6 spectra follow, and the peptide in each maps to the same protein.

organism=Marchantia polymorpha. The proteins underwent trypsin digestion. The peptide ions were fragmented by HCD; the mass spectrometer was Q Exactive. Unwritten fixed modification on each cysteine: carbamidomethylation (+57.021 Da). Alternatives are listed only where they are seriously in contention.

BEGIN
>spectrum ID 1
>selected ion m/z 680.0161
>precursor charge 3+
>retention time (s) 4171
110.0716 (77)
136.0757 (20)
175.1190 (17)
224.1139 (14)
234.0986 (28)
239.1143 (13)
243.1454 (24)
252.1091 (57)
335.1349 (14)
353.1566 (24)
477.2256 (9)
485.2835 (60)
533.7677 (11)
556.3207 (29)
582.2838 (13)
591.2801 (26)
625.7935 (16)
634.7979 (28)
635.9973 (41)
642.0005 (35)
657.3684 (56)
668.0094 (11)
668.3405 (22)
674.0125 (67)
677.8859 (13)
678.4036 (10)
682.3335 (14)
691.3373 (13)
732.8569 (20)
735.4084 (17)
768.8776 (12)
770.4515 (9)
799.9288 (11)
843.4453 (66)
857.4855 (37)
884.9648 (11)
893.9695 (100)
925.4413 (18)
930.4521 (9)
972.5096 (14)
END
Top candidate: GGHTSEDRLLDSLTAPGGVR
Assignment confidence: very strong
Peak identities:
immonium H	110.0716
y1	175.1190
a3	224.1139
b3-H2O	234.0986
int(HT)	239.1143
y5++	243.1454
b3	252.1091
b4	353.1566
b9++	477.2256
y5	485.2835
b10++	533.7677
y6	556.3207
b11++	591.2801
b12-H2O++	625.7935
b12++	634.7979
y18+++	642.0005
y7	657.3684
precursor-H2O+++	674.0125
b13-H2O++	682.3335
b13++	691.3373
b14-H2O++	732.8569
y14++	735.4084
y8	770.4515
y15++	799.9288
y16++	843.4453
y9	857.4855
y17-H2O++	884.9648
y17++	893.9695
y10	972.5096

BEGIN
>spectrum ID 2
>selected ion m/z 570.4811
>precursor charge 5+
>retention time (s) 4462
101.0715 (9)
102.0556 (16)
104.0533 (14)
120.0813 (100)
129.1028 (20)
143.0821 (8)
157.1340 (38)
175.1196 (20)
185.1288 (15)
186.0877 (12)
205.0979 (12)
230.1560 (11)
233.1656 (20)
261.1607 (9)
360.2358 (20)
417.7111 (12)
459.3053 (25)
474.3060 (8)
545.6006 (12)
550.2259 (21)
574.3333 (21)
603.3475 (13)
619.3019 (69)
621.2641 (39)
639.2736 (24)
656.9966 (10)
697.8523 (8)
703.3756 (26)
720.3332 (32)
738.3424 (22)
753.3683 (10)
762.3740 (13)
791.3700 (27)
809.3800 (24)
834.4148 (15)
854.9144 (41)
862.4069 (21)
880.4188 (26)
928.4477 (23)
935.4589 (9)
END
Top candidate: ETAHEAVAAIFGQEEKTTTMEDVGKR
Assignment confidence: very strong
Peak identities:
immonium Q	101.0715
a1	102.0556
immonium M	104.0533
immonium F	120.0813
int(AA)	143.0821
int(AI-CO)	157.1340
y1	175.1196
int(AI)	185.1288
int(GQ)	186.0877
int(FG)	205.0979
y4++	230.1560
int(IF-CO)	233.1656
int(IF)	261.1607
y3	360.2358
y7++	417.7111
y4	459.3053
b5-H2O	550.2259
y5	574.3333
y16+++	619.3019
b6-H2O	621.2641
b6	639.2736
y17+++	656.9966
y12++	697.8523
y6	703.3756
b7-H2O	720.3332
b7	738.3424
y13-H2O++	753.3683
y13++	762.3740
b8-H2O	791.3700
b8	809.3800
y7	834.4148
y15++	854.9144
b9-H2O	862.4069
b9	880.4188
y16++	928.4477
y8	935.4589

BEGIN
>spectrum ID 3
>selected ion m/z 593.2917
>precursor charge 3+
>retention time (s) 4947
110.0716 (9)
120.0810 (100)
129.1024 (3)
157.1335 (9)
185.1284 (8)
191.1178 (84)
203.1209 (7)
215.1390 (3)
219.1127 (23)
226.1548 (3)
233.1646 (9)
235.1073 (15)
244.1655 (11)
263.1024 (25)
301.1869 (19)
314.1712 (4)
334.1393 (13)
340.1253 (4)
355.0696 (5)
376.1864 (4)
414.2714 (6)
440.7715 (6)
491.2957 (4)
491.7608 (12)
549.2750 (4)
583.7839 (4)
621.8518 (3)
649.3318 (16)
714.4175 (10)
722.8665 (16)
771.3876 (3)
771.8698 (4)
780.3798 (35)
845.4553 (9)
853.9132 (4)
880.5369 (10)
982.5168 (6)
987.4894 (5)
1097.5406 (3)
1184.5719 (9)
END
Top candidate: AFDFISDHMSNVLGPK
Assignment confidence: very strong
Peak identities:
immonium H	110.0716
immonium F	120.0810
y1-H2O	129.1024
a2	191.1178
b2	219.1127
y2-H2O	226.1548
int(FD-CO)	235.1073
y2	244.1655
int(FD)	263.1024
y3	301.1869
b3	334.1393
int(SDH)	340.1253
int(DFI)	376.1864
y4	414.2714
y9++	491.7608
y10++	549.2750
y11-H2O++	583.7839
y12++	649.3318
y7	714.4175
y13++	722.8665
y14-NH3++	771.8698
y14++	780.3798
y8	845.4553
y15++	853.9132
y9	982.5168
y10	1097.5406
y11	1184.5719

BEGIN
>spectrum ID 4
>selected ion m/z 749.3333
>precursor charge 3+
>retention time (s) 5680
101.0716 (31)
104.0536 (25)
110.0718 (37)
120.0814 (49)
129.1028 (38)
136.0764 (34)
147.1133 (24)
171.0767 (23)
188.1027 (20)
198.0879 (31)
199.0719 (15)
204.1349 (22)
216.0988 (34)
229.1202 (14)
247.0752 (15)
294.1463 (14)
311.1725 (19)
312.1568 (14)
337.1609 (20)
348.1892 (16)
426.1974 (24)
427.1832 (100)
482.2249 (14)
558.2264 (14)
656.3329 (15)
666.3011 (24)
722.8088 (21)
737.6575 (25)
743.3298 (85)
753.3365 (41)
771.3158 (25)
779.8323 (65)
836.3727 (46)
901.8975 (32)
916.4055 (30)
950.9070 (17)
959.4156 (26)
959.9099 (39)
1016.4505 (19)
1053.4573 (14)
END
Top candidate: QSIDMINNYNHYSGSSSGSGK
Assignment confidence: very strong
Peak identities:
a1	101.0716
immonium M	104.0536
immonium H	110.0718
y1-H2O	129.1028
immonium Y	136.0764
y1	147.1133
a2	188.1027
b2-H2O	198.0879
b2-NH3	199.0719
y2	204.1349
b2	216.0988
int(ID)	229.1202
int(DM)	247.0752
b3-H2O	311.1725
b3-NH3	312.1568
y4	348.1892
b4-H2O	426.1974
b4-NH3	427.1832
b5-NH3	558.2264
y8	666.3011
y14++	722.8088
precursor-H2O+++	743.3298
y9	753.3365
y15-NH3++	771.3158
y15++	779.8323
y16++	836.3727
y17++	901.8975
y18++	959.4156
y18++ isotope	959.9099
y11	1053.4573

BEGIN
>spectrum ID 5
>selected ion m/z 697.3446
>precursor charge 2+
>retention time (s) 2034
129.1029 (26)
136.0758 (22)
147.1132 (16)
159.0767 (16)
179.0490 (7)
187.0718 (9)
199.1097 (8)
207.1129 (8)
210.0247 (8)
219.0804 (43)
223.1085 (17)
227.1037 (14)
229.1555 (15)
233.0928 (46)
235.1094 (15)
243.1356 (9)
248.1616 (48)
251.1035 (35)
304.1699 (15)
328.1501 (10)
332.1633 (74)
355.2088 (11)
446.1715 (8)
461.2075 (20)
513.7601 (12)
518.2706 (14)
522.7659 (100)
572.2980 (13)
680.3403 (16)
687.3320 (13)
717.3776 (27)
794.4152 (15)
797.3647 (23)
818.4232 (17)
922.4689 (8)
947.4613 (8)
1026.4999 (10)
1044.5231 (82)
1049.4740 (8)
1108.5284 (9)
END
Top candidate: YSVPETPKEDTK
Assignment confidence: very strong
Peak identities:
y1-H2O	129.1029
immonium Y	136.0758
y1	147.1132
int(TP)	199.1097
a2	223.1085
int(PE)	227.1037
b2-H2O	233.0928
y2	248.1616
b2	251.1035
int(PET)	328.1501
b3-H2O	332.1633
y9-H2O++	513.7601
y9++	522.7659
y10++	572.2980
y6	717.3776
y7	818.4232
y8	947.4613
y9-H2O	1026.4999
y9	1044.5231

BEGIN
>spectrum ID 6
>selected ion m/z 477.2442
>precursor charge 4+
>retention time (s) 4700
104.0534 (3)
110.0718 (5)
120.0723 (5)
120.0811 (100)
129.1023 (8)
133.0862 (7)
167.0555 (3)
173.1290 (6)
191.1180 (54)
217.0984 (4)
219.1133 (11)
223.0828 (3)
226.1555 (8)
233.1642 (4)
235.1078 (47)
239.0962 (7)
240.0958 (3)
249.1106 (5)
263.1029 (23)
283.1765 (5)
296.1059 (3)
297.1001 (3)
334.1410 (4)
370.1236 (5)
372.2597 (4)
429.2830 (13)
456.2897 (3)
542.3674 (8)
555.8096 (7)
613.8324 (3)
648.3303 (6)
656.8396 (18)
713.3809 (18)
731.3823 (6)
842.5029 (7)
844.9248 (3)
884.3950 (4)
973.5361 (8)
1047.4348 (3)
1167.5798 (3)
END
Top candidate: AFDFISDHMSNVLGPKK
Assignment confidence: very strong
Peak identities:
immonium M	104.0534
immonium H	110.0718
immonium F	120.0811
y1-H2O	129.1023
a2	191.1180
b2	219.1133
int(PK)	226.1555
int(FD-CO)	235.1078
int(FD)	263.1029
int(GPK)	283.1765
b3	334.1410
y3	372.2597
y4	429.2830
y5	542.3674
y10++	555.8096
y12-NH3++	648.3303
y12++	656.8396
y13++	713.3809

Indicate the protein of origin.
VHS domain-containing protein (AXG93_3005s1230, A0A176WLE0).

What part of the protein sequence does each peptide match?
ETAHEAVAAIFGQEEKTTTMEDVGKR (120-145), QSIDMINNYNHYSGSSSGSGK (179-199), GGHTSEDRLLDSLTAPGGVR (265-284), YSVPETPKEDTK (697-708), AFDFISDHMSNVLGPK (709-724), AFDFISDHMSNVLGPKK (709-725).

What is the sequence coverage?
13% (96 of 727 residues).